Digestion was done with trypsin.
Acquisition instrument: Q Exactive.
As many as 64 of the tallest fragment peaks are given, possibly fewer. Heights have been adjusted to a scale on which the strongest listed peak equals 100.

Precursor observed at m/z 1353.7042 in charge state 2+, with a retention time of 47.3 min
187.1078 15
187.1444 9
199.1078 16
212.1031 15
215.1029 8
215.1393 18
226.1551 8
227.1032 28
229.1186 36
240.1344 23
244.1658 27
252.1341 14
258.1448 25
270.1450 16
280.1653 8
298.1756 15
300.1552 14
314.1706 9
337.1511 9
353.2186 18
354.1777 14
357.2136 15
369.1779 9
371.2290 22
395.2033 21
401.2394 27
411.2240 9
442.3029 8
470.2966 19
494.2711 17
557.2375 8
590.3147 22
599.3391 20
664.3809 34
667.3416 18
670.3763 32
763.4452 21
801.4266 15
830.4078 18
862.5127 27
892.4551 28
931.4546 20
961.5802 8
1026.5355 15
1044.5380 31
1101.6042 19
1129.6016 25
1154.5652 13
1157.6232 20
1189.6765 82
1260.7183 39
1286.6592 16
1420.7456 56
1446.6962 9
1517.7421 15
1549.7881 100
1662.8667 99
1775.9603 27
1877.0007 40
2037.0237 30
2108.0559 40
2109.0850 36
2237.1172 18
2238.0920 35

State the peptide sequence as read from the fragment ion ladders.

Neutral mass 2705.394 Da (precursor m/z 1353.7042, 2+).

y series, C-terminal residue first, counted from water plus a proton (19.018):
y ion 395.2033: +376.1855 = residues not identified by this step
y ion 494.2711: +99.0678 = V
y ion 664.3809: +170.1098 = perhaps A + V, or G + L/I (order unknown)
y ion 763.4452: +99.0643 = V
y ion 862.5127: +99.0675 = V
y ion 961.5802: +99.0675 = V
y ion 1189.6765: +228.0963 = perhaps D + L/I, or E + V, or M + P, or N + N (order unknown)
y ion 1260.7183: +71.0418 = A
y ion 1420.7456: +160.0273 = C(+57.02)
y ion 1549.7881: +129.0425 = E
y ion 1662.8667: +113.0786 = L/I
y ion 1775.9603: +113.0936 = L/I
y ion 1877.0007: +101.0404 = T
y ion 2037.0237: +160.0230 = C(+57.02)
y ion 2108.0559: +71.0322 = A
y ion 2237.1172: +129.0613 = E
The whole peptide (MH+) lies 469.28 above the last y ion, matching residues not identified by this step

b-ion ladder, read starting at the N-terminus, from a single proton (1.007):
b2 258.1448: +257.1375 = perhaps E + K, or R + T (order unknown)
b3 371.2290: +113.0842 = L/I
b4 470.2966: +99.0676 = V
b5 599.3391: +129.0425 = E
b6 670.3763: +71.0372 = A
b7 830.4078: +160.0315 = C(+57.02)
b8 931.4546: +101.0468 = T
b9 1044.5380: +113.0834 = L/I
b10 1157.6232: +113.0852 = L/I
b11 1286.6592: +129.0360 = E
b12 1446.6962: +160.0370 = C(+57.02)
b13 1517.7421: +71.0459 = A

Putting the steps together: {257.1375}LVEAC(cam)TLLEC(cam)A{228.0963}VVV{170.1098}V{376.1855}. This is not a full sequence. Leu and Ile weigh the same, so both are written L.

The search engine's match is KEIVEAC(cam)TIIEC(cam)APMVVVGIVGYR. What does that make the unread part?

- KE: calculated 257.138, observed 257.1375
- PM: calculated 228.093, observed 228.0963
- GI: calculated 170.106, observed 170.1098
- GYR: calculated 376.186, observed 376.1855
Peptide mass: 2705.395 Da (calculated).

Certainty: 99%
Peak labels: TI-CO internal 187.1444, TI internal 215.1393, VE internal 229.1186, b2-H2O 240.1344, b2 258.1448, VEA internal 300.1552, b3-H2O 353.2186, b3 371.2290, y3 395.2033, a4 442.3029, b4 470.2966, y4 494.2711, b5 599.3391, y6 664.3809, b6 670.3763, y7 763.4452, b7 830.4078, y8 862.5127, b8 931.4546, y9 961.5802, b9-H2O 1026.5355, b9 1044.5380, b10 1157.6232, y11 1189.6765, y12 1260.7183, b11 1286.6592, y13 1420.7456, b12 1446.6962, b13 1517.7421, y14 1549.7881, y15 1662.8667, y16 1775.9603, y17 1877.0007, y18 2037.0237, y19 2108.0559, y20 2237.1172